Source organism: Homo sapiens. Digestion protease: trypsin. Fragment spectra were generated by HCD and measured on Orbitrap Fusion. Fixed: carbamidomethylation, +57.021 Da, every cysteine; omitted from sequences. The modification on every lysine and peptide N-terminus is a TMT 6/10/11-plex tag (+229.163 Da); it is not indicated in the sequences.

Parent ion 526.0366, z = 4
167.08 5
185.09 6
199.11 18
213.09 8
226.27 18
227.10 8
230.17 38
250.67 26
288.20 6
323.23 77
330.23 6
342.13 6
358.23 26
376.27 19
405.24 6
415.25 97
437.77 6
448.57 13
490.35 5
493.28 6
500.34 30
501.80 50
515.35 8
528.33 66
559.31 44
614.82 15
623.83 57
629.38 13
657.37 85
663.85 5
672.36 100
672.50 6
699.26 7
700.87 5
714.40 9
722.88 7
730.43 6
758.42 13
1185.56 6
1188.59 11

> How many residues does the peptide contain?
Peptide length = 14 residues.

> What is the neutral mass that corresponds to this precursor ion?
2100.117 Da, calculated as (m/z − 1.00728) × 4.

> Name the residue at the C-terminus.
Lysine, symbol K.

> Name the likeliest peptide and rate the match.
QGIETPEDQNDLRK
Estimated probability: 0.99

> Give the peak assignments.
y1 376.27
y3++ 323.23
y5++ 437.77
y6++ 501.80
y7++ 559.31
y8++ 623.83
y9++ 672.36
y9+++ 448.57
y10++ 722.88
b1 358.23
b2 415.25
b3 528.33
b4 657.37
b5 758.42
y2-NH3 515.35
y6-NH3++ 493.28
y8-H2O++ 614.82
y9-NH3++ 663.85
a1 330.23
a3 500.34
a4 629.38
a5 730.43
int(TP) 199.11
int(PE) 227.10
int(PED) 342.13
int(PEDQND) 699.26
cleaved tag 230.17

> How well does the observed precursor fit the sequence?
The computed m/z is 526.0377; the error is therefore -2.1 ppm.

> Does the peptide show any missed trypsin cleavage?
1 skipped, after R13.